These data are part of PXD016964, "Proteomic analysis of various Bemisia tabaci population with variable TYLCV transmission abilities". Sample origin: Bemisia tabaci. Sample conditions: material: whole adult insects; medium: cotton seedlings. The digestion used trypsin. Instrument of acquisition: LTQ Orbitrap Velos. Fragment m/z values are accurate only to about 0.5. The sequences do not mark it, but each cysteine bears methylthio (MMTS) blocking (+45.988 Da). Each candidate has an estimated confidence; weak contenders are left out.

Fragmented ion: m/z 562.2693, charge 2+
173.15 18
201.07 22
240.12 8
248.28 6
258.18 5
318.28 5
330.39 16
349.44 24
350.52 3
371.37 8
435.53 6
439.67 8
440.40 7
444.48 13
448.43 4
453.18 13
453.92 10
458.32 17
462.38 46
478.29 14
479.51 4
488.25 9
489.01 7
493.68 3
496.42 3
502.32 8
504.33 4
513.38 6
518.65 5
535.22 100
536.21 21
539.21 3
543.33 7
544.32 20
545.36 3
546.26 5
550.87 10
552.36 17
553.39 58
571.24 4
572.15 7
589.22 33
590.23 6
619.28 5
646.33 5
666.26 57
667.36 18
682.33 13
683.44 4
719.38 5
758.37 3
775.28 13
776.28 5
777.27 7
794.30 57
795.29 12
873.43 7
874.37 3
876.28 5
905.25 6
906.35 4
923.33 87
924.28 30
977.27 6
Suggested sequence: SLEQMGETTK
Est. probability: 99%
Could also be: n/a
Formula: C45H78N12O19S
Theoretical neutral mass: 1122.5227 Da
Mass error: +1.2 ppm
Matched intensity: 69%
Backbone bonds with an ion: 8 of 9
Protein: SP14.73 (BEMITA_LOCUS4803, A0A7S5LK75)
Measured neutral mass: 1122.524 Da
Matched peaks:
- 478.29: y4
- 535.22: y5
- 666.26: y6
- 794.30: y7
- 923.33: y8
- 462.38: y8 2+
- 201.07: b2
- 458.32: b4
- 589.22: b5
- 646.33: b6
- 775.28: b7
- 876.28: b8
- 977.27: b9
- 777.27: y7-NH3
- 453.18: y8-H2O 2+
- 571.24: b5-H2O
- 572.15: b5-NH3
- 173.15: a2
- 553.39: precursor-H2O 2+
- 536.21: y5 M+1
- 590.23: b5 M+1
- 667.36: y6 M+1
- 795.29: y7 M+1
- 924.28: y8 M+1